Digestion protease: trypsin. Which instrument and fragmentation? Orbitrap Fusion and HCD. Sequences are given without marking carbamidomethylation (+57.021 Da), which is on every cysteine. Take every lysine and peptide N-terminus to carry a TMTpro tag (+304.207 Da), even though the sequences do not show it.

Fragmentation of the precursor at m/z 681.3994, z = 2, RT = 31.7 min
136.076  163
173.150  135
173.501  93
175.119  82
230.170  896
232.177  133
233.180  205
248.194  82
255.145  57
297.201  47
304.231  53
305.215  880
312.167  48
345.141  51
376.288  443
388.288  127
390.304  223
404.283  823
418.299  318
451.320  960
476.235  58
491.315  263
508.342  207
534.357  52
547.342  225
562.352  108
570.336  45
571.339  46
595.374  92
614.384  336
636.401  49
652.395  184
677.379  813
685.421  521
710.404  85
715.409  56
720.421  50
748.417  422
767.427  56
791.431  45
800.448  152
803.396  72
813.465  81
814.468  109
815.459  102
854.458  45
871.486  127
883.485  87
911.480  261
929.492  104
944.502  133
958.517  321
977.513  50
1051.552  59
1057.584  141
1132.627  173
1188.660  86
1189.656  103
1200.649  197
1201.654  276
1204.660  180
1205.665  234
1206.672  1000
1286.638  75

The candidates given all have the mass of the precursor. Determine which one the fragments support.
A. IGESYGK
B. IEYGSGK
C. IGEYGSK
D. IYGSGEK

Pick B, IEYGSGK. A count of matched b and y ions gives 6 for A, 12 for B, 6 for C and 4 for D.

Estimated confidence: 99%
Peaks accounted for: 451.320 = y1, 508.342 = y2, 595.374 = y3, 652.395 = y4, 815.459 = y5, 944.502 = y6, 418.299 = b1, 547.342 = b2, 710.404 = b3, 767.427 = b4, 854.458 = b5, 911.480 = b6, 491.315 = y2-NH3, 390.304 = a1, 883.485 = a6, 136.076 = immonium Y, 305.215 = intact tag